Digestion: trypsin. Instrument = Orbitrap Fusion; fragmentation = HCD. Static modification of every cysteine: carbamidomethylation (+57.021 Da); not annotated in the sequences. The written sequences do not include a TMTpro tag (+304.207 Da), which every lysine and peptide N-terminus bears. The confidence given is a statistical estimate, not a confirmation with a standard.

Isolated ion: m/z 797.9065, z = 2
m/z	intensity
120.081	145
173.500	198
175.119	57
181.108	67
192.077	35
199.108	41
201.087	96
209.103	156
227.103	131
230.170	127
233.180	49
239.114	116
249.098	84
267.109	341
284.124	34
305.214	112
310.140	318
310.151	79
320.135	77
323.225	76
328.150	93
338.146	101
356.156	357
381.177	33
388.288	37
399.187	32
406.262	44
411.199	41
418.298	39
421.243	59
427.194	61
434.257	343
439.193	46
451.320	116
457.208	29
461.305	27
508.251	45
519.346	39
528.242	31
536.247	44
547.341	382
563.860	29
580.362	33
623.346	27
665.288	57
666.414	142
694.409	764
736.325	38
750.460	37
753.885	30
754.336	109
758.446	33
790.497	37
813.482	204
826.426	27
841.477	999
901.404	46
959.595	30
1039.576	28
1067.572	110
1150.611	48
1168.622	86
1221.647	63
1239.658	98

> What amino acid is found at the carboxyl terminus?
A = alanine.

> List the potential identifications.
ELFFPETAHEA
Certainty: 0.99

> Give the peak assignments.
[(841.48, "b4"), (694.41, "b3"), (547.34, "b2"), (356.16, "y3"), (434.26, "b1"), (267.11, "int. HE"), (310.14, "int. PET-H2O"), (813.48, "a4"), (209.10, "int. AH"), (120.08, "imm F"), (666.41, "a3"), (227.10, "int. PE"), (239.11, "int. HE-CO"), (305.21, "intact tag"), (1067.57, "b6"), (754.34, "y7"), (338.15, "y3-H2O"), (1239.66, "b8"), (201.09, "y2-H2O"), (328.15, "int. PET"), (1168.62, "b7"), (249.10, "int. HE-H2O"), (310.15, "int. TAH"), (181.11, "int. AH-CO"), (1221.65, "b8-H2O"), (427.19, "y4"), (665.29, "int. PETAHE"), (1150.61, "b7-H2O"), (901.40, "y8"), (439.19, "int. ETAH"), (406.26, "a1"), (536.25, "int. PETAH"), (199.11, "int. PE-CO"), (519.35, "a2"), (736.33, "y7-H2O"), (399.19, "int. PETA"), (528.24, "y5"), (1039.58, "a6")]

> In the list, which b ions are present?
b1, b2, b3, b4, b6, b7 and b8.

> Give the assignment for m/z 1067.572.
That peak, m/z 1067.572, is b6: the first 6 residues (ELFFPE), charge 1+.